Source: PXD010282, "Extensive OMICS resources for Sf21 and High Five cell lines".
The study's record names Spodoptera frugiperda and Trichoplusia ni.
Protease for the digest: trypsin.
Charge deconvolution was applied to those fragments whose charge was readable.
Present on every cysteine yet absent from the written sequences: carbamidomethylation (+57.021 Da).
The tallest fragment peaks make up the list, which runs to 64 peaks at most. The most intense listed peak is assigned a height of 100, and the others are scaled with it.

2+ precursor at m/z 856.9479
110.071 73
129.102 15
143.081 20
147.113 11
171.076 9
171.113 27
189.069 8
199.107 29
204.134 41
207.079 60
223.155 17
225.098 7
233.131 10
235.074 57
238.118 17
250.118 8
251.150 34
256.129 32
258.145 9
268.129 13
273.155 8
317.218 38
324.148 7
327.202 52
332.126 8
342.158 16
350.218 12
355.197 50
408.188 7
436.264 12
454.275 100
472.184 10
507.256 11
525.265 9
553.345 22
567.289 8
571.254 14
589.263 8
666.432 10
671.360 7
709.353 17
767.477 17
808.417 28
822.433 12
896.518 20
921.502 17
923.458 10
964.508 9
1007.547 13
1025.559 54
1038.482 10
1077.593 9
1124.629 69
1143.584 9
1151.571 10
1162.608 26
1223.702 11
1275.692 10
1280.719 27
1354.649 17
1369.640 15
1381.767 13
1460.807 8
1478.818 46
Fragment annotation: 147.11 [y1 +K], 204.13 [y2 +G], 317.22 [y3 +I], 454.28 [y4 +H], 553.35 [y5 +V], 666.43 [y6 +L], 767.48 [y7 +T], 896.52 [y8 +E], 1025.56 [y9 +E], 1124.63 [y10 +V], 1223.70 [y11 +V], 1280.72 [y12 +G], 1381.77 [y13 +T], 1478.82 [y14 +P], 235.07 [b2 +M[Oxidation]S], 332.13 [b3 +P], 589.26 [b6 +TGV], 129.10 [y1-H2O], 436.26 [y4-H2O], 1007.55 [y9-H2O], 1460.81 [y14-H2O], 171.08 [b2-CH4SO], 268.13 [b3-CH4SO], 472.18 [b5-H2O], 525.27 [b6-CH4SO], 571.25 [b6-H2O], 207.08 [a2], 171.11 [internal-IG], 199.11 [internal-PT], 223.16 [internal-HI-CO], 238.12 [internal-PTG-H2O], 251.15 [internal-HI], 256.13 [internal-PTG], 258.15 [internal-TGV], 350.22 [internal-LVH], 355.20 [internal-PTGV], 110.07 [H immonium]
Top candidate: M[Oxidation]SPTGVVEETLVHIGK
Probability: 99%
Modified residues: oxidation on M1
Elemental formula: C74H125N19O25S
Calculated monoisotopic mass: 1711.8815 Da
Explained intensity: 73%
Bonds covered: 14 of 15
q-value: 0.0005
Neutral mass: 1711.881 Da
Order taken from the database: M1-S2